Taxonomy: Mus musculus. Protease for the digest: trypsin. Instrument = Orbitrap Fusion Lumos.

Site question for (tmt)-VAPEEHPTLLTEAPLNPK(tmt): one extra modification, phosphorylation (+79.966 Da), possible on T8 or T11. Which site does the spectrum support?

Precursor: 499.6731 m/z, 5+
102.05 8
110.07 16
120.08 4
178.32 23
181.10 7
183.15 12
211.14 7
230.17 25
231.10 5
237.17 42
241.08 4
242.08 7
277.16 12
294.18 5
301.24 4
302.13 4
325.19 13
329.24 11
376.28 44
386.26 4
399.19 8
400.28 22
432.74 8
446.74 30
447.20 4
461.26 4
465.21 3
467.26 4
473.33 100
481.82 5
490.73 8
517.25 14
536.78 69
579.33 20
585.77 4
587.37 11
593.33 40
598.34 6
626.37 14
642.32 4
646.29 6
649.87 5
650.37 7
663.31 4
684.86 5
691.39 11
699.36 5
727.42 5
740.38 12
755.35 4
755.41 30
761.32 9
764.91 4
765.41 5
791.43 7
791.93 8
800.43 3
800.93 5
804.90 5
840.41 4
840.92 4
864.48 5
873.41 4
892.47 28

The location is T8: (tmt)-VAPEEHPT(ph)LLTEAPLNPK(tmt). b8++ at 585.77 and b9++ at 642.32: consistent with T8, not with T11.

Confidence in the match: almost certain
Peak labels:
102.05  immonium E
110.07  immonium H
183.15  internal PL-CO
211.14  internal PL
230.17  cleaved tag
231.10  internal TE
237.17  y2++
301.24  a1
302.13  internal TEA
325.19  internal PLN
329.24  b1
376.28  y1
399.19  internal TEAP
400.28  b2
446.74  b6++
473.33  y2
536.78  b8-H3PO4++
585.77  b8++
587.37  y3
593.33  b9-H3PO4++
626.37  b4
642.32  b9++
649.87  b10-H3PO4++
650.37  b10-H3PO4++ isotope
727.42  a5
740.38  b11-H2O++
755.41  b5
764.91  b12-H3PO4++
765.41  b12-H3PO4++ isotope
800.43  b13-H3PO4++
800.93  b13-H3PO4++ isotope
804.90  b12-H2O++
840.41  b13-H2O++
840.92  b13-H2O++ isotope
864.48  a6
892.47  b6